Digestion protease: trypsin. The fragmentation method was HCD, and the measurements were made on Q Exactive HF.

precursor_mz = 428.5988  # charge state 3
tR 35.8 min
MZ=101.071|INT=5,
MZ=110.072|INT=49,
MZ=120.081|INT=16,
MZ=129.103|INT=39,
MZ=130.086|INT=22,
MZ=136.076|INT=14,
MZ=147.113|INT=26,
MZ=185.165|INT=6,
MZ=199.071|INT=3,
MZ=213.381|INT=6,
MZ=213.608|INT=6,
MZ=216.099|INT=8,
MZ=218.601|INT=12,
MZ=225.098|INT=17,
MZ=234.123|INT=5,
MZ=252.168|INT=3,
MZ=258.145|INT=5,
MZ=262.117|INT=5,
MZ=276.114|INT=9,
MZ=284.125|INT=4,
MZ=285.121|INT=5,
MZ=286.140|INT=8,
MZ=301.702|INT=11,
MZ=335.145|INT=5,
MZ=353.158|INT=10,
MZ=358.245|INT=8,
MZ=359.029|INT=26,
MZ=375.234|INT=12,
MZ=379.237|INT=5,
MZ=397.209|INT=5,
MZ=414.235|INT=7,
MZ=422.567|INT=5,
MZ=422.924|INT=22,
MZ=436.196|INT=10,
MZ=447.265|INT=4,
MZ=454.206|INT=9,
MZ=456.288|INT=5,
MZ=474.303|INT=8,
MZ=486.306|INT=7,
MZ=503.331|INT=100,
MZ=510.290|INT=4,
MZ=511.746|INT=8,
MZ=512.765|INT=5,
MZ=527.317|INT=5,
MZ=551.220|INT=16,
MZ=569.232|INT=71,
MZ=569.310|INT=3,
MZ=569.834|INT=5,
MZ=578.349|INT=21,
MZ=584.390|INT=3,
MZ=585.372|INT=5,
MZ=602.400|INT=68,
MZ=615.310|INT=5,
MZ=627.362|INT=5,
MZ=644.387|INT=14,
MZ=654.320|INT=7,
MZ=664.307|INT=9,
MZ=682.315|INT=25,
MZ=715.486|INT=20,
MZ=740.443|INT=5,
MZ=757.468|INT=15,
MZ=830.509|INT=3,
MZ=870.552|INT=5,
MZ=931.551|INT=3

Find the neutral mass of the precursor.
Mass (neutral) 1282.775 Da, computed as (m/z − 1.00728) × 3.

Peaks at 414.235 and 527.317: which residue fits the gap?
The separation is 113.082, consistent with leucine or isoleucine (L/I) at residue mass 113.084.

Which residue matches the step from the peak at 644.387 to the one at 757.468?
Difference 113.081, in line with leucine or isoleucine (L/I) (residue mass 113.084).

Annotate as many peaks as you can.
{"y1-H2O": 129.103, "y1": 147.113, "y1-NH3": 130.086, "p-NH3^3": 422.924, "y10^2": 578.349, "y6": 757.468, "y5": 644.387, "int(GDL)": 286.140, "b4": 414.235, "y6-NH3": 740.443, "y7": 870.552, "y5-NH3": 627.362, "b5": 527.317, "y2-NH3": 258.145, "y6^2": 379.237, "immonium Q": 101.071, "b4-NH3": 397.209, "y10-NH3^2": 569.834, "b8-NH3^2": 447.265, "b5-NH3": 510.290, "b3-NH3": 284.125}

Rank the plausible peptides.
KGDLLLNRVQK, probability 99%
Likely also present: HSQTDLVSRLK (3+), giving b2 225.098, b3 353.158, b4 454.206, y4 503.331, b5 569.232, y5 602.400, b6 682.315, y6 715.486, y7 830.509